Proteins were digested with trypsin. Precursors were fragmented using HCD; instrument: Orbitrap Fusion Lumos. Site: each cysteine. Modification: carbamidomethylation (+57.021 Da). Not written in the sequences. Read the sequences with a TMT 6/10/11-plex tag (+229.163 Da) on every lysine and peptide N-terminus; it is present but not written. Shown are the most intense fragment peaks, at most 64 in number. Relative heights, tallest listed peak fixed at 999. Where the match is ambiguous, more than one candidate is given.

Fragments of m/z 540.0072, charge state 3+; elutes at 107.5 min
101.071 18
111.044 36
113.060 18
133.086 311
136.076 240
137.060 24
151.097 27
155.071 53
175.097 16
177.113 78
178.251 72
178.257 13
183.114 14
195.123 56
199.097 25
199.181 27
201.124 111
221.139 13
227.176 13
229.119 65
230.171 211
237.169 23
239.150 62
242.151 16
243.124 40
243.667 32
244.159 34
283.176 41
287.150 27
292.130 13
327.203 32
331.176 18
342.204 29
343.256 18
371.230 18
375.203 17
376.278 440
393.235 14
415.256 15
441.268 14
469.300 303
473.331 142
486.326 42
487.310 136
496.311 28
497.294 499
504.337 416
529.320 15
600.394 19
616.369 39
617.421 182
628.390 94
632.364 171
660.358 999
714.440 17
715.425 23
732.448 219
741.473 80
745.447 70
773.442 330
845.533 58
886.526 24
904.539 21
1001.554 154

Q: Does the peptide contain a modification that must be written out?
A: No.

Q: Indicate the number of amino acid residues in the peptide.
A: 10 residues long.

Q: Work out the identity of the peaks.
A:
| m/z | ion |
|---|---|
| 376.278 | y1 |
| 136.076 | imm Y |
| 230.171 | cleaved tag |
| 473.331 | y2 |
| 628.390 | b4 |
| 741.473 | b5 |
| 886.526 | b6-H2O |
| 237.169 | y2++ |
| 904.539 | b6 |
| 600.394 | a4 |
| 101.071 | imm Q |
| 343.256 | b1 |

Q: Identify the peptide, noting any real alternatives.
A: LIGDLYQIPK
Posterior probability: 0.99

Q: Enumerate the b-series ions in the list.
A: b1, b4, b5 and b6.